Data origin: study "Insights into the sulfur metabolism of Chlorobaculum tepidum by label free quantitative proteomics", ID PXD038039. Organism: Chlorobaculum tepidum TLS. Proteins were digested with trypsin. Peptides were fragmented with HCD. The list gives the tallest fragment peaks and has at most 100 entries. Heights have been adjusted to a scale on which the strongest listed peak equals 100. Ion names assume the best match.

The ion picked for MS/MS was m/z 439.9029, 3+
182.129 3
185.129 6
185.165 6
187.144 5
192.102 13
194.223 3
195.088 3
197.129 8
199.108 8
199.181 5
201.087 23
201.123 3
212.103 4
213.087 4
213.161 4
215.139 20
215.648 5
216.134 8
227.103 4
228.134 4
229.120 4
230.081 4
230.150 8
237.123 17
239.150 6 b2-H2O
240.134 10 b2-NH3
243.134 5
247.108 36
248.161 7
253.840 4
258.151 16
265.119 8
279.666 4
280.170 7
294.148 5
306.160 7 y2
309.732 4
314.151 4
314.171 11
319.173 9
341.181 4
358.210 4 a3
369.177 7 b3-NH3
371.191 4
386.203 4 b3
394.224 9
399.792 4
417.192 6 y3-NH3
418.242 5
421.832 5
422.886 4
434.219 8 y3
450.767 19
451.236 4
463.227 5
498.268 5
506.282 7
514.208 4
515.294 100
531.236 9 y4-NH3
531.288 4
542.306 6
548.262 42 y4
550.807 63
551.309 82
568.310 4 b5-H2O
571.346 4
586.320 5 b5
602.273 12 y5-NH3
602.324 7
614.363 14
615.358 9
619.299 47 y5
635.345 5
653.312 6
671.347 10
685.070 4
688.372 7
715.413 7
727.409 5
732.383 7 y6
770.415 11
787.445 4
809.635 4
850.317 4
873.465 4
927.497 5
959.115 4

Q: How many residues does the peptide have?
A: 11 residues long.

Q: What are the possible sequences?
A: QKEVTLANQMR 99%
Probable second peptide in the scan: YTVPVSGR/2 at m/z 439.74, with b2 (265.119); y3 (319.173); y4 (418.242); y5 (515.294); y6 (614.363); y7 (715.413)